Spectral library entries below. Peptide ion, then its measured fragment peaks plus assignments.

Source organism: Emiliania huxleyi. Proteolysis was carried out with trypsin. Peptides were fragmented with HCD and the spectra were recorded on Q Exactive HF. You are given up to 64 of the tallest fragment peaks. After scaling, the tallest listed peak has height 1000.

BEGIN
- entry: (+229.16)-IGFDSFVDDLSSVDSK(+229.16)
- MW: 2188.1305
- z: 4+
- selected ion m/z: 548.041
m/z (Th), int, annotation
103.055, 60, 
120.081, 1000, Imm-F
133.086, 42, 
139.050, 22, 
141.102, 36, 
144.102, 21, 
157.061, 46, SS-H2O internal
159.092, 30, 
159.113, 108, SV-CO internal
169.097, 45, SV-H2O internal
173.150, 35, 
175.072, 73, SS internal
175.119, 25, 
176.160, 26, 
183.113, 23, LS-H2O internal
183.149, 47, 
185.056, 72, DS-H2O internal
187.108, 70, SV internal
188.160, 27, 
201.124, 108, LS internal
203.067, 48, DS internal
207.113, 56, 
210.149, 30, 
215.103, 67, VD internal
219.150, 38, 
229.118, 35, DL internal
229.155, 130, 
230.171, 516, intact tag
231.062, 58, DD internal
246.156, 86, 
248.181, 134, 
256.130, 21, 
280.130, 23, 
298.140, 38, DLS-H2O internal
315.260, 72, a1
316.150, 28, DLS internal
330.130, 110, VDD internal
343.255, 121, b1
344.146, 28, DDL internal
376.276, 467, y1
400.276, 184, b2
425.737, 41, 
433.299, 23, 
445.298, 27, y2-H2O
462.306, 21, 
463.308, 439, y2
504.334, 29, 
519.350, 44, a3
520.310, 20, 
520.354, 99, 
560.325, 94, y3-H2O
564.372, 22, 
578.335, 344, y3
584.398, 30, 
662.372, 213, b4
677.403, 27, y4
721.409, 26, a5
731.393, 92, b5-H2O
749.404, 114, b5
799.490, 21, 
851.469, 25, y6
868.476, 44, a6
878.461, 28, b6-H2O
896.473, 97, b6
END
Probability correct: 0.99

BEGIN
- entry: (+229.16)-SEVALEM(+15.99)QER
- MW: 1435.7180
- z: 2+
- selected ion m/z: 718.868
m/z (Th), int, annotation
110.072, 52, 
112.087, 45, Imm-R-NH3
115.087, 41, 
116.071, 49, 
154.062, 31, 
158.093, 136, y1-NH3
173.150, 122, 
175.119, 482, y1
175.157, 30, 
176.160, 69, 
186.153, 88, 
188.160, 103, 
195.077, 69, 
212.103, 69, 
229.130, 36, 
229.167, 46, 
230.170, 1000, intact tag
247.197, 49, 
248.181, 162, 
252.098, 30, 
258.109, 33, 
269.125, 74, 
273.213, 39, 
287.135, 47, y2-NH3
287.192, 54, 
289.207, 104, a1
297.100, 144, 
301.208, 47, 
304.162, 45, y2
317.202, 205, b1
343.255, 34, 
344.214, 33, 
359.214, 38, 
374.261, 32, 
376.276, 115, 
416.235, 96, 
418.250, 115, a2
428.235, 31, b2-H2O
430.205, 35, 
432.221, 55, y3
446.245, 369, b2
489.361, 34, 
498.231, 31, 
515.257, 199, y4-CH4SO
517.282, 35, 
517.318, 101, a3
545.313, 302, b3
588.357, 42, a4
608.332, 31, 
616.351, 481, b4
643.850, 101, 
644.342, 167, 
677.863, 37, 
686.867, 631, prec-CH4SO^2
701.439, 30, a5
729.435, 182, b5
828.422, 75, y7-CH4SO
858.477, 160, b6
927.490, 96, y8-CH4SO
941.513, 74, b7-CH4SO
1056.534, 38, y9-CH4SO
1143.565, 39, 
1215.598, 78, 
1217.612, 71, 
END
Probability correct: 0.99

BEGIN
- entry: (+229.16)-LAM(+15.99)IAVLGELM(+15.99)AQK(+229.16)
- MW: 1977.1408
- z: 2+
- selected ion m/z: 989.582
m/z (Th), int, annotation
101.072, 16, Imm-Q
104.863, 15, 
120.081, 60, 
136.076, 76, 
141.103, 22, 
155.082, 16, 
169.098, 20, 
169.134, 18, 
171.113, 16, 
173.150, 23, 
175.119, 55, 
176.160, 50, 
186.153, 66, 
188.160, 88, 
197.129, 23, 
201.124, 23, 
227.103, 28, 
229.167, 44, 
230.171, 1000, intact tag
248.181, 57, 
263.192, 16, 
273.213, 59, 
284.124, 17, 
301.244, 19, 
303.544, 26, 
315.260, 229, a1
331.219, 16, 
331.255, 16, 
343.255, 316, b1
376.276, 266, y1
386.297, 49, a2
414.292, 325, b2
447.313, 15, 
472.297, 16, 
487.309, 22, y2-NH3
497.329, 333, b3-CH4SO
504.335, 59, y2
556.404, 46, 
561.329, 101, b3
575.371, 109, y3
582.419, 48, 
610.413, 216, b4-CH4SO
658.409, 89, y4-CH4SO
674.412, 45, b4
681.450, 249, b5-CH4SO
745.448, 42, b5
771.494, 27, y5-CH4SO
780.518, 131, b6-CH4SO
893.604, 45, b7-CH4SO
897.554, 19, 
925.581, 69, 
950.623, 19, b8-CH4SO
957.554, 138, y7-CH4SO
958.081, 47, 
962.768, 15, 
1006.531, 16, 
1026.574, 15, 
1064.505, 16, 
1070.642, 60, y8-CH4SO
1079.673, 19, b9-CH4SO
1169.713, 22, y9-CH4SO
1406.150, 114, 
1507.912, 16, 
1824.912, 19, 
END
Probability correct: 0.99

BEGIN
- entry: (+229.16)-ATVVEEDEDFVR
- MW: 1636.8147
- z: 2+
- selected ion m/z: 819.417
m/z (Th), int, annotation
103.055, 25, 
110.072, 31, 
112.087, 29, Imm-R-NH3
115.087, 29, 
116.071, 27, 
120.081, 179, Imm-F
136.076, 28, 
142.098, 41, 
158.093, 80, y1-NH3
169.134, 27, 
173.150, 55, 
175.119, 349, y1
176.160, 53, 
186.153, 96, 
188.160, 112, 
199.072, 37, 
201.124, 30, TV internal
217.082, 36, ED-CO internal
219.149, 77, FV-CO internal
227.066, 34, ED-H2O internal
230.171, 1000, intact tag
235.108, 27, 
241.082, 27, 
245.077, 62, ED internal
247.145, 26, FV internal
247.197, 34, 
248.181, 97, 
257.161, 43, y2-NH3
259.197, 27, 
273.213, 177, a1
274.188, 36, y2
287.192, 75, 
301.207, 202, b1
301.244, 45, 
317.203, 29, 
329.239, 48, 
330.234, 35, 
343.255, 32, 
358.229, 125, 
358.266, 44, 
360.104, 30, DED internal
374.261, 50, a2
376.276, 141, 
384.244, 46, b2-H2O
386.261, 37, 
402.255, 218, b2
404.229, 28, y3-NH3
421.256, 346, y3
429.267, 32, 
429.302, 29, 
433.298, 45, 
457.298, 40, 
473.329, 94, a3
483.313, 46, b3-H2O
501.324, 149, b3
536.282, 63, y4
547.257, 28, 
576.374, 26, 
576.875, 42, 
600.393, 122, b4
665.326, 78, y5
729.435, 57, b5
973.503, 54, b7
1411.253, 51, 
END
Probability correct: 0.99

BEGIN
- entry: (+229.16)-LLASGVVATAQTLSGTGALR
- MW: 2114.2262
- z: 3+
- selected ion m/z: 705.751
m/z (Th), int, annotation
101.071, 103, Imm-Q
120.081, 166, 
143.118, 109, VA-CO internal
145.097, 131, AT-CO internal
155.082, 179, AT-H2O internal
158.093, 103, y1-NH3
167.082, 54, 
169.134, 57, 
171.092, 100, 
171.113, 59, VA internal
173.092, 175, AT internal
175.119, 414, y1
183.077, 70, 
183.150, 65, 
185.092, 72, 
187.144, 69, 
195.077, 59, 
198.124, 65, 
200.103, 104, AQ internal
201.124, 60, LS internal
212.103, 179, QT-H2O internal
213.087, 142, 
226.119, 57, 
230.114, 75, QT internal
230.171, 488, intact tag
248.181, 65, 
254.150, 290, 
266.114, 53, 
271.177, 102, y2-NH3
283.140, 82, TAQ-H2O internal
285.694, 66, 
288.203, 96, y2
298.703, 91, 
301.151, 53, TAQ internal
315.260, 112, a1
327.213, 140, 
331.689, 56, 
343.255, 271, b1
359.213, 73, 
359.240, 63, y3
376.276, 204, 
385.753, 195, 
416.262, 174, y4
435.287, 125, 
456.339, 263, b2
463.308, 71, 
512.324, 66, 
517.310, 85, y5
527.376, 244, b3
563.304, 217, 
574.331, 335, y6
596.398, 67, b4-H2O
614.408, 160, b4
627.331, 58, 
653.419, 134, b5-H2O
661.363, 315, y7
671.430, 1000, b5
742.503, 155, a6
770.498, 956, b6
774.448, 126, y8
869.567, 245, b7
875.495, 124, y9
940.603, 112, b8
1003.554, 67, y10
END
Probability correct: 0.99